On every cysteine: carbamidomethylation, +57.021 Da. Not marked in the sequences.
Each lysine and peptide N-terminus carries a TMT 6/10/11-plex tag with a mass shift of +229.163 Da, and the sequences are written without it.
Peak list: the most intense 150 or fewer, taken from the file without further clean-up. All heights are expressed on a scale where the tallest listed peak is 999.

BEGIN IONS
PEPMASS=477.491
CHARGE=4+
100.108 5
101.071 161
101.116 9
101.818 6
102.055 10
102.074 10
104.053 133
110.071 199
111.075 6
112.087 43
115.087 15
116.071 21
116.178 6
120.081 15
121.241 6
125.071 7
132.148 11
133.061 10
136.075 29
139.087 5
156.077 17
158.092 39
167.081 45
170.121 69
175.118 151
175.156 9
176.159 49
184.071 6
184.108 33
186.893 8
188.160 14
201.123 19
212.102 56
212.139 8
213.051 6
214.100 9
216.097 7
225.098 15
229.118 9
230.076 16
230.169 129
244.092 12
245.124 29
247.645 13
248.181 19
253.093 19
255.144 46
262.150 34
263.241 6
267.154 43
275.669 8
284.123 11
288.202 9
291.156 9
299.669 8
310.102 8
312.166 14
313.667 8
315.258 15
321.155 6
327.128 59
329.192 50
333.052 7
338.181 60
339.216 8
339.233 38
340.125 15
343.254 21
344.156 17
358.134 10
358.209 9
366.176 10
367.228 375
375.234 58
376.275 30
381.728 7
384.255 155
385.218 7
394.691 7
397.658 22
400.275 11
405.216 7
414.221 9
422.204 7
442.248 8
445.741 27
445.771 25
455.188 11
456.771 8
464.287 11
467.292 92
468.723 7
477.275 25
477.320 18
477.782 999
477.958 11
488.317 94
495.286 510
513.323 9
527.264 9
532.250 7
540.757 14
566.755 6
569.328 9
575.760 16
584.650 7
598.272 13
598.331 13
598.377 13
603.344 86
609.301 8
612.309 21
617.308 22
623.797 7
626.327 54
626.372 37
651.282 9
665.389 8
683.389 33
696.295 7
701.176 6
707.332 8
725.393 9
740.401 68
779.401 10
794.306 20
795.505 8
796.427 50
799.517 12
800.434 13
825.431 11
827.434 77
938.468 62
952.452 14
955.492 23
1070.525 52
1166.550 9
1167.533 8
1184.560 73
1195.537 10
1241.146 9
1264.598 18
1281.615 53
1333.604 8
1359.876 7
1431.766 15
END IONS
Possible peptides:
- HQMPNDQSHDILSR | confident
PTMs: only the fixed ones; Elemental formula: C76[13C]4H128N25[15N]O26S; Monoisotopic mass: 1905.9318 Da; Share of listed intensity explained: 54%; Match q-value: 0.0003; Protein match: Golgi integral membrane protein 4 (NEMVEDRAFT_v1g243097, A7S603); Position in protein: 332-345; Taxon: Nematostella vectensis; Residues the ladder does not order: none
Annotation:
101.071,imm Q
104.053,imm M
110.071,imm H
111.075,imm H isotope
112.087,imm R-NH3
158.092,y1-NH3
175.118,y1
184.108,int(PN-CO)
201.123,int(LS)
212.102,int(PN)
216.097,int(QS)
225.098,int(SH)
229.118,int(DI)
230.076,int(ND)
230.169,cleaved tag
244.092,int(DQ)
245.124,y2-NH3
253.093,int(HD)
262.150,y2
313.667,b3 2+
327.128,int(PND)
339.233,a1
340.125,int(SHD)
358.134,int(NDQ)
358.209,y3-NH3
366.176,int(HDI)
367.228,b1
375.234,y3
405.216,y7-H2O 2+
414.221,y7 2+
455.188,int(PNDQ)
467.292,a2
488.317,y4
495.286,b2
540.757,b7 2+
575.760,b8-NH3 2+
598.331,a3
603.344,y5
609.301,b3-NH3
626.327,b3
740.401,y6
827.434,y7
938.468,y8-NH3
952.452,b6
955.492,y8
1070.525,y9
1166.550,y10-H2O
1167.533,b8
1184.560,y10
1264.598,y11-NH3
1281.615,y11

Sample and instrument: Species: Nematostella vectensis. Experimental condition: material: decellularized mesoglea (extracellular matrix). Digestion: trypsin. Acquisition instrument: Q Exactive.